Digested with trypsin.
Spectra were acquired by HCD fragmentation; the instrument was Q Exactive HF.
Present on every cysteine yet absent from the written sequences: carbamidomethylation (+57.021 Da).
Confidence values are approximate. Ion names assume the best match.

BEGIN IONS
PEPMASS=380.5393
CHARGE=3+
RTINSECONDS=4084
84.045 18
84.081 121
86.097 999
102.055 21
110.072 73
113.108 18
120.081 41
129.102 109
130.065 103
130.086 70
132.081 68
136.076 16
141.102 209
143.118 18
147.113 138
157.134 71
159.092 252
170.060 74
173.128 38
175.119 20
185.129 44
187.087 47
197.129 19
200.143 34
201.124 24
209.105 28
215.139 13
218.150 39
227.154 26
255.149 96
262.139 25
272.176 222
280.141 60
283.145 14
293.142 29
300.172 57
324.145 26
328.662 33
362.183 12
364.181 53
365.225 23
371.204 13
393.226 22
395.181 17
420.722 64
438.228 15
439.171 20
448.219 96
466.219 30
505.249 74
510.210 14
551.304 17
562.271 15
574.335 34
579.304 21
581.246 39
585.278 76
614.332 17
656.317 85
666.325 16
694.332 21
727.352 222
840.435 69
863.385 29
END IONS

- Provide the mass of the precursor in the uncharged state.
  Applying (m/z − 1.00728) × 3 yields 1138.596 Da.

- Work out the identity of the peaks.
  immonium K-NH3 (84.081), immonium L/I (86.097), immonium H (110.072), y1-H2O (129.102), y1-NH3 (130.086), y1 (147.113), internal LA-CO (157.134), immonium W (159.092), internal LA (185.129), internal AH (209.105), y2 (262.139), a2 (272.176), internal AAH (280.141), y4++ (293.142), b2 (300.172), internal HW (324.145), y5++ (328.662), y6++ (364.181), internal LAAH (393.226), internal AHW (395.181), y7++ (420.722), internal HWD (439.171), y3 (448.219), internal AAHW (466.219), y8-NH3++ (505.249), internal AHWD (510.210), y4 (585.278), y5 (656.317), y6 (727.352), y7 (840.435)

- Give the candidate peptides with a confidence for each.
  1) IWLAAHWDK [highly likely, 95%]

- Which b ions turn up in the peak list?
  b2.

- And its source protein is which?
  Double-strand-break repair protein rad21 homolog (RAD21, O60216), residues 17 to 25.

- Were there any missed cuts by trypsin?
  Missed sites: 0.

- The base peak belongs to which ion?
  It is immonium L/I at m/z 86.097: the immonium ion of leucine or isoleucine.